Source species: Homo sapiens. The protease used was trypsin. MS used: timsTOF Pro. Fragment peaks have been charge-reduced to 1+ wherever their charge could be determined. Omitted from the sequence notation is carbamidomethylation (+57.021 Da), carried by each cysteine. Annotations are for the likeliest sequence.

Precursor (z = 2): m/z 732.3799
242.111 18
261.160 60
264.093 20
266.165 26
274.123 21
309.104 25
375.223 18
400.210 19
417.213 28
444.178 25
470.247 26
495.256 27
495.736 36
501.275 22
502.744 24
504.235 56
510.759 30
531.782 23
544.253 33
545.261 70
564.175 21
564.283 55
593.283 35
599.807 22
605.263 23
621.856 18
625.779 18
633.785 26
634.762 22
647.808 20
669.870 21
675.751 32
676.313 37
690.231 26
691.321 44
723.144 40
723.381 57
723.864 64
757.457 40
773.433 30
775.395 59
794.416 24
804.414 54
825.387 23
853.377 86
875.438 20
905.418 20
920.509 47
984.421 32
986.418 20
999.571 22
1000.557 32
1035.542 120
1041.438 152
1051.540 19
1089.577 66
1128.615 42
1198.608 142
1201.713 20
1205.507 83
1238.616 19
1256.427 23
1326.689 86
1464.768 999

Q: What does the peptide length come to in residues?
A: 12 residues in total.

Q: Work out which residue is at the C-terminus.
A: That is lysine (K).

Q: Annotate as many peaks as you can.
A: 375.223 y3+ +VEK, 773.433 y7+, 920.509 y8+ +F, 1035.542 y9+ +N(+0.98), 1198.608 y10+ +Y, 599.807 y10++, 1326.689 y11+ +K, 266.165 b2+ +HK, 544.253 b4+ +YN(+0.98), 691.321 b5+ +F, 804.414 b6+ +I, 875.438 b7+ +A, 495.736 b8++ +D, 723.381 prec-H2O++, 723.864 prec-NH3++

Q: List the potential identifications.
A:
  HKYN(+0.98)FIADVVEK: high

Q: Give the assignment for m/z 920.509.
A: Peak m/z 920.509 -> y8+: the last 8 residues (FIADVVEK), charge 1+.

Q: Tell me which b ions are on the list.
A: b2, b4, b5, b6, b7 and b8.

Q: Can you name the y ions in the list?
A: y3, y7, y8, y9, y10 and y11.

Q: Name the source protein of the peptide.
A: Serine protease HTRA1 (HTRA1, Q92743), residues 167 to 178.